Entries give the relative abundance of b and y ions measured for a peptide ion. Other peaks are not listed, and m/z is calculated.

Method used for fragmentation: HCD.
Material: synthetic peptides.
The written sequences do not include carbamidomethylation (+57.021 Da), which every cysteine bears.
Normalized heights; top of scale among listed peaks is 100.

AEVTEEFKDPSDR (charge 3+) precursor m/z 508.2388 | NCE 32
<peaks>
175.119, 16.2 (y1)
201.087, 54.8 (b2)
237.619, 1.8 (y4²⁺)
290.146, 1.0 (y2)
295.132, 0.3 (y5²⁺)
300.155, 2.5 (b3)
359.180, 3.2 (y6²⁺)
377.178, 2.5 (y3)
401.203, 0.7 (b4)
432.714, 6.4 (y7²⁺)
474.231, 100.0 (y4)
497.235, 7.9 (y8²⁺)
530.246, 0.2 (b5)
561.757, 13.8 (y9²⁺)
589.258, 20.0 (y5)
612.281, 47.3 (y10²⁺)
659.288, 0.3 (b6)
661.815, 46.4 (y11²⁺)
717.353, 17.1 (y6)
726.336, 6.5 (y12²⁺)
864.421, 12.4 (y7)
993.464, 7.5 (y8)
1122.506, 4.4 (y9)
1223.554, 1.8 (y10)
</peaks>

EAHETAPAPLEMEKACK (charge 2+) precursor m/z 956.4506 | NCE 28
<peaks>
307.143, 13.4 (y2)
338.146, 35.9 (b3)
378.181, 17.7 (y3)
467.188, 33.1 (b4)
506.276, 11.5 (y4)
568.236, 32.0 (b5)
635.318, 3.1 (y5)
639.273, 72.5 (b6)
766.359, 4.2 (y6)
807.363, 15.6 (b8)
856.411, 30.1 (y15²⁺)
883.398, 10.2 (b16²⁺)
895.401, 3.7 (y7)
1105.538, 22.0 (y9)
1146.543, 3.3 (b11)
1273.628, 100.0 (y11)
1344.665, 17.8 (y12)
1445.713, 18.7 (y13)
1574.755, 4.5 (y14)
</peaks>

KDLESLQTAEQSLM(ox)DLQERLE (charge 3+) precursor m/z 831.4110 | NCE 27
<peaks>
148.060, 100.0 (y1)
261.145, 69.8 (y2)
417.246, 34.9 (y3)
458.243, 12.5 (b8²⁺)
486.256, 21.7 (b4)
525.250, 13.5 (y8²⁺)
546.288, 53.6 (y4)
558.283, 11.8 (b10²⁺)
573.288, 10.0 (b5)
622.312, 10.5 (b11²⁺)
665.828, 23.8 (b12²⁺)
674.347, 55.1 (y5)
686.372, 45.1 (b6)
689.338, 15.9 (y11²⁺)
787.431, 26.3 (y6)
814.430, 37.9 (b7)
902.458, 68.1 (y7)
986.515, 43.9 (b9)
1049.493, 76.7 (y8)
1115.558, 42.5 (b10)
1116.544, 56.3 (b19²⁺)
1162.577, 22.1 (y9)
1243.616, 25.1 (b11)
1249.609, 18.5 (y10)
</peaks>

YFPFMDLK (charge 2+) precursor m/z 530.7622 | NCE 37
<peaks>
147.113, 26.3 (y1)
260.197, 68.3 (y2)
311.139, 8.0 (b2)
375.224, 27.1 (y3)
375.696, 18.0 (y6²⁺)
506.264, 38.8 (y4)
653.333, 43.6 (y5)
750.385, 100.0 (y6)
897.454, 2.4 (y7)
</peaks>

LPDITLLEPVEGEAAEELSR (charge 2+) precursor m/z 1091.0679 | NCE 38
<peaks>
175.119, 22.7 (y1)
211.144, 14.2 (b2)
326.171, 79.2 (b3)
375.235, 8.7 (y3)
439.255, 12.5 (b4)
504.278, 11.1 (y4)
540.303, 24.5 (b5)
653.387, 10.9 (b6)
704.357, 4.1 (y6)
775.394, 16.6 (y7)
961.458, 23.0 (y9)
1090.501, 7.4 (y10)
1286.622, 100.0 (y12)
1415.665, 27.1 (y13)
1528.749, 19.0 (y14)
1742.881, 8.2 (y16)
</peaks>

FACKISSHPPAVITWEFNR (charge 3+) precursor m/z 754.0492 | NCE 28
<peaks>
175.119, 5.3 (y1)
219.113, 5.6 (b2)
379.143, 6.0 (b3)
436.230, 5.2 (y3)
466.226, 4.9 (b8²⁺)
507.238, 1.9 (b4)
514.753, 2.2 (b9²⁺)
565.273, 4.8 (y4)
598.798, 6.6 (b11²⁺)
616.825, 3.6 (y10²⁺)
620.323, 4.2 (b5)
648.332, 7.0 (b12²⁺)
665.351, 100.0 (y11²⁺)
704.874, 4.9 (b13²⁺)
707.354, 2.6 (b6)
733.881, 2.1 (y12²⁺)
751.352, 9.5 (y5)
755.398, 3.1 (b14²⁺)
794.387, 4.2 (b7)
820.913, 5.4 (y14²⁺)
852.400, 15.9 (y6)
877.455, 13.8 (y15²⁺)
931.445, 31.6 (b8)
941.502, 9.9 (y16²⁺)
965.484, 14.1 (y7)
1021.517, 10.5 (y17²⁺)
1043.514, 2.0 (b18²⁺)
1057.036, 2.4 (y18²⁺)
1064.552, 6.0 (y8)
1135.589, 3.4 (y9)
1232.642, 18.0 (y10)
1295.656, 2.2 (b12)
1329.695, 9.4 (y11)
</peaks>